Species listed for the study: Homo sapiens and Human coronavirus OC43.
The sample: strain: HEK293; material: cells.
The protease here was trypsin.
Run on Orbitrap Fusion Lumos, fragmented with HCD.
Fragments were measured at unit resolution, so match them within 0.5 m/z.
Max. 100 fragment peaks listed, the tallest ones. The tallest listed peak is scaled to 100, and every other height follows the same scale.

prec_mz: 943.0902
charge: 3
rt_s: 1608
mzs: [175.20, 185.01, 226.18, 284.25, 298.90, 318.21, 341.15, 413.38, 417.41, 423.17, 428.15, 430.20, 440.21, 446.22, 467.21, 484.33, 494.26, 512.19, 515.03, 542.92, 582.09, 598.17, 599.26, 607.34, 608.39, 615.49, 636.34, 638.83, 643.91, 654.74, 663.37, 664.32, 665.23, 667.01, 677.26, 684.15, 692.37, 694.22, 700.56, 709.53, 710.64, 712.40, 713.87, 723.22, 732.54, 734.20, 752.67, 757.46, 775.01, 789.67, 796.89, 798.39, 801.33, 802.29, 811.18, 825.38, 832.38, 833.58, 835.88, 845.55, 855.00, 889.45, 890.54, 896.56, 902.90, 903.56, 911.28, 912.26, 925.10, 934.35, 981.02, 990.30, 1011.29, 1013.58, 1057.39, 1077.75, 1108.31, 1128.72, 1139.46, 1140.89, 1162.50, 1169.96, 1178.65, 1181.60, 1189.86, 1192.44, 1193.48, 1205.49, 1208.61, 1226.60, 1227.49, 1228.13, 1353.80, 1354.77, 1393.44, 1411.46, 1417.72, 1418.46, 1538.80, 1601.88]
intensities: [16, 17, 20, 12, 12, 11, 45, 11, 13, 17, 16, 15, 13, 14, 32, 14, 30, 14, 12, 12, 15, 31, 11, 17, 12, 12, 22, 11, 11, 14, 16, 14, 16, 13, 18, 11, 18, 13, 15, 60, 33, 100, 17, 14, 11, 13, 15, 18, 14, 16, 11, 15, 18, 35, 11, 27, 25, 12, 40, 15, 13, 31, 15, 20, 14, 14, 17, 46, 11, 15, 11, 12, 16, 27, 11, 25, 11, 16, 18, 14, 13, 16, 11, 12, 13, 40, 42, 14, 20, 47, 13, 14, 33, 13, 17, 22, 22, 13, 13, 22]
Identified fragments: 175.20 (y1) | 423.17 (y3) | 467.21 (b4) | 494.26 (y4) | 598.17 (b5) | 599.26 (b5+i) | 607.34 (y5) | 709.53 (y13²⁺) | 712.40 (b6) | 801.33 (y15²⁺) | 832.38 (y7) | 889.45 (y8) | 890.54 (y8+i) | 896.56 (b8) | 1011.29 (b9) | 1077.75 (y10) | 1139.46 (b10) | 1192.44 (y11) | 1208.61 (b11-H2O) | 1226.60 (b11) | 1227.49 (b11+i) | 1417.72 (y13) | 1601.88 (y15)
Candidate: SLHEMNPSDQSPSPQDSTGPQLATM(+15.99)R - 0.99
Modified residues: oxidation on M25; Molecular formula: C114H183N35O45S2; Calculated mass: 2826.2549 Da; Precursor mass error: -2.2 ppm; Intensity explained: 34%; Backbone bonds with an ion: 16 of 25; Protein match: Rho guanine nucleotide exchange factor TIAM1 (TIAM1, Q13009); Protein positions: 1008-1033; Protein's organism: Homo sapiens; Neutral mass: 2826.249 Da